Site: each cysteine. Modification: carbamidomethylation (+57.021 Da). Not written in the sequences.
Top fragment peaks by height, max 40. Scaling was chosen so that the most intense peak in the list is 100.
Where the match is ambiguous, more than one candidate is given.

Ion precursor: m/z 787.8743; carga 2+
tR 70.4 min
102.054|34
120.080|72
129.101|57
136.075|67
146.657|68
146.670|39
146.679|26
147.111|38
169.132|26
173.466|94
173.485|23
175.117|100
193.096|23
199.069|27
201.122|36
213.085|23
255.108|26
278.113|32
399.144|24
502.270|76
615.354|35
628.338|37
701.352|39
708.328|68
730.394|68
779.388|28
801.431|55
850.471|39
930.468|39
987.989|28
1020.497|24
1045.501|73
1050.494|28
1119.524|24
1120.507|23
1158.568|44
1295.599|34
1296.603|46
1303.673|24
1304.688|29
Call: ESAELDEWIAQQR (0.99)
Modified residues: none
Formula: C67H103N19O25
Monoisotopic mass: 1573.7372 Da
Precursor mass error: -2.0 ppm
Backbone bonds with an ion: 7 of 12
Measured neutral mass: 1573.734 Da
Residues whose order the peaks leave open: E1-E4, A10-Q12
Peak annotations: a1 = 102.054 | y1 = 175.117 | b2-H2O = 199.069 | b4-H2O = 399.144 | y4 = 502.270 | y5 = 615.354 | y6 = 801.431 | y7 = 930.468 | y8 = 1045.501 | y9 = 1158.568

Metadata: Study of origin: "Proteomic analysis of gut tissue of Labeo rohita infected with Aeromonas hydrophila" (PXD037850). This one is from Labeo rohita. Experimental condition: material: intestine tissue; treatment: vehicle (PBS injection); time: 48 hours post infection. Peptides were produced with trypsin as the protease. Setup: Orbitrap Fusion, HCD.